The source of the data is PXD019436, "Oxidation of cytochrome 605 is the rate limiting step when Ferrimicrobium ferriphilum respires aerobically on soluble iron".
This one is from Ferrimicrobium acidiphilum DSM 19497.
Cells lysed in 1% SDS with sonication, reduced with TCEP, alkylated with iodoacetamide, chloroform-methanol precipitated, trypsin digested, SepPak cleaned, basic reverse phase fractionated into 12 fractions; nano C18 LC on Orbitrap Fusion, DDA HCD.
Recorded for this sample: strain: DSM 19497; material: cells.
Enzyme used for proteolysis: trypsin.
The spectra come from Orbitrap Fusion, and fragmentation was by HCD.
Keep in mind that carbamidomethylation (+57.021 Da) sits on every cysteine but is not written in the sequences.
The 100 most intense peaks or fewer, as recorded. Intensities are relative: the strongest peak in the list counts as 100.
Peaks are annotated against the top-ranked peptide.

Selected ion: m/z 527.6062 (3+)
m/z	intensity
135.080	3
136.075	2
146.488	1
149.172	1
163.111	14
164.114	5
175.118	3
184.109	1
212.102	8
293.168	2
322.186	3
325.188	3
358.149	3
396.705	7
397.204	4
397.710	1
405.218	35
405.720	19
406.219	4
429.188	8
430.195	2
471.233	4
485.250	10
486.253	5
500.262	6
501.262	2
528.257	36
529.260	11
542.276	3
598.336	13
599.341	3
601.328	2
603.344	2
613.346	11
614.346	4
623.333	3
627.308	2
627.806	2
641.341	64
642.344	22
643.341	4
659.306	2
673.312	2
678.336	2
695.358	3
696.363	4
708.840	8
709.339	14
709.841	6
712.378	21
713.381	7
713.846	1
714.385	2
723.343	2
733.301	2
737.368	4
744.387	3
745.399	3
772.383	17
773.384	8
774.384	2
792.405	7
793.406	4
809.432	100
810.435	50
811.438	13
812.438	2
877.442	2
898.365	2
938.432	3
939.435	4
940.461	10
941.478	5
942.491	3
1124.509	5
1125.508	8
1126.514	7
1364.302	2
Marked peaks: 175.12 (y1+), 322.19 (y2+), 485.25 (y3+), 598.34 (y4+), 712.38 (y5+), 809.43 (y6+), 405.22 (y6++), 940.46 (y7+), 358.15 (b3+), 429.19 (b4+), 641.34 (b6+), 772.38 (b7+), 695.36 (y5-NH3+), 792.41 (y6-NH3+), 396.71 (y6-NH3++), 623.33 (b6-H2O+), 613.35 (a6+), 744.39 (a7+), 184.11 (internal PN-CO), 212.10 (internal PN), 325.19 (internal PNL), 136.08 (immonium Y), 397.20 (y6-NH3++ M+1), 397.71 (y6-NH3++ M+2), 405.72 (y6++ M+1), 406.22 (y6++ M+2), 430.20 (b4+ M+1), 486.25 (y3+ M+1), 599.34 (y4+ M+1), 614.35 (a6+ M+1), 642.34 (b6+ M+1), 643.34 (b6+ M+2), 713.38 (y5+ M+1), 714.39 (y5+ M+2), 773.38 (b7+ M+1), 774.38 (b7+ M+2), 793.41 (y6-NH3+ M+1), 810.44 (y6+ M+1), 811.44 (y6+ M+2), 812.44 (y6+ M+3)
Rank 1: HGYAVLMPNLYFR
Confidence in the match: 0.99
Alternative assignments: none found
Elemental formula: C75H109N19O17S
Calculated monoisotopic mass: 1579.7970 Da
Intensity explained: 73%
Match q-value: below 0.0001
Organism: Ferrimicrobium acidiphilum
Precursor neutral mass: 1579.797 Da